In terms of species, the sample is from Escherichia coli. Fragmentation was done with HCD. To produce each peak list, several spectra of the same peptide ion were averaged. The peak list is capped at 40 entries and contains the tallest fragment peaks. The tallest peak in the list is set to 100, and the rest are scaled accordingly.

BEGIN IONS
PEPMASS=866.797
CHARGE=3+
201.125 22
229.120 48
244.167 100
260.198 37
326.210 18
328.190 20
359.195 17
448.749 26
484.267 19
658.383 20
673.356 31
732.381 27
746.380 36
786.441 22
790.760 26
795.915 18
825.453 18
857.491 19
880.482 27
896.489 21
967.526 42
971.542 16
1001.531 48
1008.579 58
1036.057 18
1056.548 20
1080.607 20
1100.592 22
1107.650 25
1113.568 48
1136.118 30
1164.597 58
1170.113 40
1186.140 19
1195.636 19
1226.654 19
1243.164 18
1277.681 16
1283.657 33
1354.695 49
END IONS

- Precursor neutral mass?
  2597.369 Da, obtained as 3 × (m/z − 1.00728).

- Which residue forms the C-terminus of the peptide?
  The residue is lysine (K).

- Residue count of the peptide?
  Number of residues: 22.

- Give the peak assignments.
  260.198 y2 +LK | 244.167 y4++ +NI | 880.482 y7 +ETY | 1008.579 y8 +K | 1107.650 y9 +V | 658.383 y11++ +AH | 857.491 y14++ +RLE | 971.542 y16++ +LD | 1100.592 y18++ +EE | 1136.118 y19++ +A | 790.760 y20+++ +V | 1243.164 y21++ +D | 229.120 b2 +ID | 328.190 b3 +V | 1283.657 b11 | 1354.695 b12 +A | 746.380 b13++ +H | 795.915 b14++ +V | 1056.548 b18++ | 1113.568 b19++ +N | 1170.113 b20++ +I | 1226.654 b21++ +L | 201.125 a2 | 359.195 internal KET

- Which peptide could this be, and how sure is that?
  IDVAEELDRLEAHVKETYNILK
Match probability: 99%